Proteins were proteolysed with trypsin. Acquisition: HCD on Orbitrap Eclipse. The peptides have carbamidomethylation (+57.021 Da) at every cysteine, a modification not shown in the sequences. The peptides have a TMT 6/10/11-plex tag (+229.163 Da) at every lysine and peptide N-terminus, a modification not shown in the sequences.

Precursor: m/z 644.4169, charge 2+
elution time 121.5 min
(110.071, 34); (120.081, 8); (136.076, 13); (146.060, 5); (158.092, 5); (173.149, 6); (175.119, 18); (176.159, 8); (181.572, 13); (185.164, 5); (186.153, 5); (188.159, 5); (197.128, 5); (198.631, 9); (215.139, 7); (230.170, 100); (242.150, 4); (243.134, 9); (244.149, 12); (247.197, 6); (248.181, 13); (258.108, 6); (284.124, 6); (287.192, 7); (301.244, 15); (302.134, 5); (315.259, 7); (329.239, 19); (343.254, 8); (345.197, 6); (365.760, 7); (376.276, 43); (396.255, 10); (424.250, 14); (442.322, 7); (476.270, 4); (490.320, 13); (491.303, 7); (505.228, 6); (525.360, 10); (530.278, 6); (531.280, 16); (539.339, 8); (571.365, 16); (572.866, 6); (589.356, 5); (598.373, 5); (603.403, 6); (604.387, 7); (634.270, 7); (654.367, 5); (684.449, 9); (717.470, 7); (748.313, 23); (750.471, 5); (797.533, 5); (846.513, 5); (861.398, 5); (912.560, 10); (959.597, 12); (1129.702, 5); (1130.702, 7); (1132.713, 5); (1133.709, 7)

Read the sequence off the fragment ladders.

Precursor (2+) at m/z 644.4169: neutral mass 1286.819 Da.

y ladder as read from the C-terminus, with water plus a proton (19.018) as the base:
y1 376.276: +357.258 = K(+229.16)
y2 491.303: +115.027 = D
y3 604.387: +113.084 = L/I
y4 717.470: +113.083 = L/I
y5 846.513: +129.043 = E
y6 959.597: +113.084 = L/I
Subtracting the last y ion from MH+: 328.23 = V with the terminal +229.16

Starting from a proton (1.007), the b series reads from the N-terminus:
b1 329.239: +328.232 = V with the terminal +229.16
b2 442.322: +113.083 = L/I
b3 571.365: +129.043 = E
b4 684.449: +113.084 = L/I
b5 797.533: +113.084 = L/I
b6 912.560: +115.027 = D
Step from the last b ion to MH+ less water: 357.26 = K(+229.16)

VLELLDK, calculated mass 1286.822 Da, is the peptide that was matched. Caveat: nothing in these steps tells L from I.

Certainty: almost certain
Fragment ions: 230.170 cleaved tag, 301.244 a1, 329.239 b1, 376.276 y1, 442.322 b2, 491.303 y2, 571.365 b3, 604.387 y3, 684.449 b4, 717.470 y4, 797.533 b5, 846.513 y5, 912.560 b6, 959.597 y6